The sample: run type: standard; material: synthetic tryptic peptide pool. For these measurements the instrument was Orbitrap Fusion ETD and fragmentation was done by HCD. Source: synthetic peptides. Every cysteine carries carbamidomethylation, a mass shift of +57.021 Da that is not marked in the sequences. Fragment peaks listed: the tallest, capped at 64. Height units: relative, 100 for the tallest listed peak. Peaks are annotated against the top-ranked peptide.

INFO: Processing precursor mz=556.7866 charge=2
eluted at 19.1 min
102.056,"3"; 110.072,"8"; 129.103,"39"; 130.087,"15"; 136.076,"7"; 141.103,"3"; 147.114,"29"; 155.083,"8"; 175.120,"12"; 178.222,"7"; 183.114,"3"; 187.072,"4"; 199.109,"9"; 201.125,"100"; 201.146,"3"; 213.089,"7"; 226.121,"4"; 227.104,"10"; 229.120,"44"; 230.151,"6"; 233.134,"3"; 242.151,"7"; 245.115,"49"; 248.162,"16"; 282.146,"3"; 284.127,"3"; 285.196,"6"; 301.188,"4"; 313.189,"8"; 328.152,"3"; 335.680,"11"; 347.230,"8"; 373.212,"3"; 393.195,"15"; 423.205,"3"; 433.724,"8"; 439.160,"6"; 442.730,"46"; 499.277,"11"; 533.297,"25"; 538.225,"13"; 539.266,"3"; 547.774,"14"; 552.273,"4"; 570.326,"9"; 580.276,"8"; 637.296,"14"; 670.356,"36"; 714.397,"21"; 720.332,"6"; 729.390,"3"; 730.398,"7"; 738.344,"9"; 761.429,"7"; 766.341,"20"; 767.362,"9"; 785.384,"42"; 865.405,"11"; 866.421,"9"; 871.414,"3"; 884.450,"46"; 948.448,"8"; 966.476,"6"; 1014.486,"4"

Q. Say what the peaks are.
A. imm E at 102.056, imm H at 110.072, y1-H2O at 129.103, y1-NH3 at 130.087, y1 at 147.114, GE internal at 187.072, a2 at 201.125, b2 at 229.120, y2-H2O at 230.151, y2 at 248.162, y6²⁺ at 335.680, y3 at 347.230, y7²⁺ at 393.195, HGEV internal at 423.205, y8-H2O²⁺ at 433.724, DHGE internal at 439.160, y8²⁺ at 442.730, y9²⁺ at 499.277, y5 at 533.297, prec-H2O²⁺ at 547.774, a5 at 552.273, b5 at 580.276, b6 at 637.296, y6 at 670.356, a7 at 738.344, b7 at 766.341, y7 at 785.384, b8 at 865.405, b8 iso1 at 866.421, y8 at 884.450, b9-H2O at 948.448

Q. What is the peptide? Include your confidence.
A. DIVDHGEVTK (99%)

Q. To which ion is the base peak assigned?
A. Ion a2 is the peak at m/z 201.125: the first 2 residues (DI), charge 1+, minus CO.

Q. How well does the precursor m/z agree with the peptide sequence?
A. m/z calculated: 556.7828. Resulting error: +6.9 ppm.